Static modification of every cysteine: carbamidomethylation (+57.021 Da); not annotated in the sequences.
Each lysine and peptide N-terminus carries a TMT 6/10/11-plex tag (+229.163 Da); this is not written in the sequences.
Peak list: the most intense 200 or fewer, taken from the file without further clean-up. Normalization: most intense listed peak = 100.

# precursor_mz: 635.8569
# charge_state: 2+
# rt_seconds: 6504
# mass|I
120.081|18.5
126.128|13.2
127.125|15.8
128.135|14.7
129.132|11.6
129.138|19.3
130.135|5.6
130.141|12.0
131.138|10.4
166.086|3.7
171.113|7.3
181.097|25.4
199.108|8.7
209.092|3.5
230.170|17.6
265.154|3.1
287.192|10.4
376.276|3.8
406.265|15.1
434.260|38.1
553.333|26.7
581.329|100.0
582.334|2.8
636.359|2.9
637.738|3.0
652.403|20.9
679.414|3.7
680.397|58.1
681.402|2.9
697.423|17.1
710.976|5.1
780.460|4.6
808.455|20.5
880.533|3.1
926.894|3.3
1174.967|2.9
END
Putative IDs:
1. GFFVQPTVF [confident, 99%]
Mods: only the fixed ones
Elemental formula: C61[13C]4H92N11[15N]O14
Precursor error: +2.5 ppm
Backbone bonds with an ion: 7 of 8
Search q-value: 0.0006
Measured neutral mass: 1269.699 Da
Specificity: one end was not made by the enzyme
Identified fragments: 120.081 = Imm-F, 126.128 = reporter, 127.125 = reporter, 128.135 = reporter, 129.132 = reporter, 129.138 = reporter, 130.135 = reporter, 130.141 = reporter, 131.138 = reporter, 166.086 = y1, 171.113 = internal-PT-CO, 181.097 = internal-PT-H2O, 199.108 = internal-PT, 230.170 = cleaved tag, 265.154 = y2, 287.192 = b1, 406.265 = a2, 434.260 = b2, 553.333 = a3, 581.329 = b3, 582.334 = b3 iso1, 652.403 = a4, 680.397 = b4, 681.402 = b4 iso1, 780.460 = a5, 808.455 = b5

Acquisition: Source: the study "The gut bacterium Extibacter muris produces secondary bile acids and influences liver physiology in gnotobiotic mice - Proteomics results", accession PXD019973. Organism(s): Mus musculus. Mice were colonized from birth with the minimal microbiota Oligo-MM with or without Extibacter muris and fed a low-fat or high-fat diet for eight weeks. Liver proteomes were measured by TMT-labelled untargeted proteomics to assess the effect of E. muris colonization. Sample conditions: material: liver. Protein digestion was performed with trypsin. Spectrometer: Q Exactive HF.